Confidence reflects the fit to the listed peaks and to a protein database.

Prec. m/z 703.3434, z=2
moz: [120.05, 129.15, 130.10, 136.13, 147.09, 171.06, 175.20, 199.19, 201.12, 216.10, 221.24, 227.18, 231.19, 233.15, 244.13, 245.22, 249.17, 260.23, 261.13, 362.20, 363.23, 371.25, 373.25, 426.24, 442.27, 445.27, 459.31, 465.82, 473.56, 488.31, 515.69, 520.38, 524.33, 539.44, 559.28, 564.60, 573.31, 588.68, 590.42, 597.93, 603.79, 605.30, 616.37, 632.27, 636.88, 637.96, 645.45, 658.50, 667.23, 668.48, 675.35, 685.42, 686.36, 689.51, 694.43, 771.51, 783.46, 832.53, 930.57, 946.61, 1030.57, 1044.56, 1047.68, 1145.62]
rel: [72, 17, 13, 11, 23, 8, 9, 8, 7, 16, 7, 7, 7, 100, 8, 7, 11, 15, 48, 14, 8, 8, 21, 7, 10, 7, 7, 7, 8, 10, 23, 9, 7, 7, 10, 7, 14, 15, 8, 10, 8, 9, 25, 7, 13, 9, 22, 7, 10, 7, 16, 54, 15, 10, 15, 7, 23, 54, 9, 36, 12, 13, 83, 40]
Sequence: LFTNFS[Phospho]GADLLK (99%)
Modifications: phosphorylation on S6 | Mass error: +2.3 ppm | Explained intensity: 67% | Backbone bonds with an ion: 10 of 11 | Protein's organism: Homo sapiens | Precursor neutral mass: 1404.672 Da | Residues whose order the peaks leave open: L1-F2
Ions assigned: Imm-F (120.05); y1-H2O (129.15); y1 (147.09); a2 (233.15); y2 (260.23); b2 (261.13); b3 (362.20); y3 (373.25); b4-NH3 (459.31); y8²⁺ (465.82); y4 (488.31); y10-H3PO4²⁺ (524.33); y5 (559.28); y10²⁺ (573.31); y11-H3PO4²⁺ (597.93); b5-H2O (605.30); y6 (616.37); y7-H3PO4 (685.42); y7-H3PO4 isotope (686.36); parent-H2O²⁺ (694.43); y7 (783.46); y8-H3PO4 (832.53); y8 (930.57); y9-H3PO4 (946.61); y9 (1044.56); y10-H3PO4 (1047.68); y10 (1145.62)

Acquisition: This one is from Homo sapiens. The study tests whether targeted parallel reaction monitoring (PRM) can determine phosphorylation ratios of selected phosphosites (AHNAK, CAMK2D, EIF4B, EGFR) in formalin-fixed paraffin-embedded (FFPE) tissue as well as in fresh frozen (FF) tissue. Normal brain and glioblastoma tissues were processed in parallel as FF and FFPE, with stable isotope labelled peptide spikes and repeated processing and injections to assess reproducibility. Recorded for this sample: material: formalin-fixed paraffin-embedded brain tissue; clinical group: glioblastoma multiforme. Data acquired on Orbitrap Fusion Lumos. MS2 resolution: low (0.5 m/z tolerance).